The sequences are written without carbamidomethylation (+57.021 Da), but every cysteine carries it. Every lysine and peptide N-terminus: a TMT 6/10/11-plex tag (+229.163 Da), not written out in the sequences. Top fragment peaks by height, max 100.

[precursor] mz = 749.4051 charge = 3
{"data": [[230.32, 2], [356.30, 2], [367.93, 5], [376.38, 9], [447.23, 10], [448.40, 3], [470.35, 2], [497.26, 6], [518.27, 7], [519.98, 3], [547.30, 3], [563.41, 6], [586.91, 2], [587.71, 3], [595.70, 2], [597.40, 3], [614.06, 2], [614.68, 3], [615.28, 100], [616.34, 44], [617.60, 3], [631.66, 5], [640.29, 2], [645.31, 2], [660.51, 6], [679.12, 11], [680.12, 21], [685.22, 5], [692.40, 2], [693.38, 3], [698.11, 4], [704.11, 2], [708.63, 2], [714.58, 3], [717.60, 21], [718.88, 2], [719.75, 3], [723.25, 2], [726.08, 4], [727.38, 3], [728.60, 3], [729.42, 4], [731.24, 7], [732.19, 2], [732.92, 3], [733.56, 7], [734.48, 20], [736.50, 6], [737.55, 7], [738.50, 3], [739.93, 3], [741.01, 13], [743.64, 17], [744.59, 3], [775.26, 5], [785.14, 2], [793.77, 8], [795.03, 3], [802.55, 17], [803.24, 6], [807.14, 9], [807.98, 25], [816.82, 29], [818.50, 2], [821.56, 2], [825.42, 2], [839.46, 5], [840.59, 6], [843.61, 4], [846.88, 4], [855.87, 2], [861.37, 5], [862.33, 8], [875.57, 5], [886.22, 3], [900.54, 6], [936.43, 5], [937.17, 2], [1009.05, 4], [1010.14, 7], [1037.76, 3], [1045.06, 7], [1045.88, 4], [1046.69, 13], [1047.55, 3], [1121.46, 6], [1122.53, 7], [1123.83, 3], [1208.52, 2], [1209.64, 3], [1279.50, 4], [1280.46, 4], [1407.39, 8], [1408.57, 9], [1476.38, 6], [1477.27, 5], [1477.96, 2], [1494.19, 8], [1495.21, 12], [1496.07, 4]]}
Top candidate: PGLYNSPYSAQSHPAAK
Confidence: 99%
PTMs: only the fixed ones; Theoretical neutral mass: 2245.1897 Da; Precursor error: +1.7 ppm; Share of listed intensity explained: 40%; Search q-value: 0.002; From protein: Sorbin and SH3 domain-containing protein 2 (Sorbs2, Q3UTJ2); Residues: 211-227
Interpreted peaks:
- 376.38: y1
- 447.23: y2
- 448.40: y2 iso1
- 497.26: b3
- 518.27: y3
- 563.41: y9^2
- 615.28: y4
- 616.34: y4 iso1
- 693.38: y11^2
- 734.48: y5-H2O
- 743.64: parent-H2O^3
- 816.82: b13^2
- 839.46: y6
- 861.37: b6
- 875.57: y14^2
- 900.54: b15^2
- 1121.46: b8
- 1208.52: b9
- 1279.50: b10

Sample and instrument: Species in the dataset: Homo sapiens and Mus musculus. Sample conditions: material: hippocampus; tmt channels: Ubqln2 knockout and wild type littermates mixed; method: TMT10-plex SPS-MS3, Orbitrap Fusion; fraction: 1. Enzymatic digestion was performed using trypsin. The method of fragmentation was CID. Fragment tolerance: 0.5 m/z.